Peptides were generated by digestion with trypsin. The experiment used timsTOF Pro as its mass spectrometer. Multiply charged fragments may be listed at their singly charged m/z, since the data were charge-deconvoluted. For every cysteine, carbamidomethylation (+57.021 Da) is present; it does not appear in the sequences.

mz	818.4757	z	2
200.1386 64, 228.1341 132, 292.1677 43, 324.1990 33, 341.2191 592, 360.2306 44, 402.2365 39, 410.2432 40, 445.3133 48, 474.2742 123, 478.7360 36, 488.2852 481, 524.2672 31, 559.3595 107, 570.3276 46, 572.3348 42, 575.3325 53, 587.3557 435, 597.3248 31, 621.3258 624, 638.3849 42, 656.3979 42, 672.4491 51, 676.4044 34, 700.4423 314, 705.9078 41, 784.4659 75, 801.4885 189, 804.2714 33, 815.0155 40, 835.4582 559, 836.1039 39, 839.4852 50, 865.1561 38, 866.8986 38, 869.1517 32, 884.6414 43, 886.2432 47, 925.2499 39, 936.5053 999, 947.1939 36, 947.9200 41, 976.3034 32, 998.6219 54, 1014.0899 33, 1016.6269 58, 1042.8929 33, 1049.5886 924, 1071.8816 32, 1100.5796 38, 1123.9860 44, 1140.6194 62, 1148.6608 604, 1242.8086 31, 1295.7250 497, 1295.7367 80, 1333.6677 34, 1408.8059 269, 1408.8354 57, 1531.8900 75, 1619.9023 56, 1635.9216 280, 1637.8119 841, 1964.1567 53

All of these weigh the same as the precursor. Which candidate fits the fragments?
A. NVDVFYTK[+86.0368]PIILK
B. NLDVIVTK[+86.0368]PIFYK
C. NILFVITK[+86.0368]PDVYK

C - NILFVITK[+86.0368]PDVYK. Ion matches (b and y): 0 for A, 3 for B and 14 for C.

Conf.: 90%
Fragment assignments: 936.5053 [y7], 1049.5886 [y8], 621.3258 [y5], 1148.6608 [y9], 341.2191 [b3], 835.4582 [y6], 1295.7250 [y10], 488.2852 [b4], 587.3557 [b5], 700.4423 [b6], 1408.8059 [y11], 801.4885 [b7], 228.1341 [b2], 559.3595 [a5], 784.4659 [b7-NH3], 200.1386 [a2], 672.4491 [a6], 570.3276 [b5-NH3], 360.2306 [internal-LFV], 292.1677 [y2-H2O], 524.2672 [y4]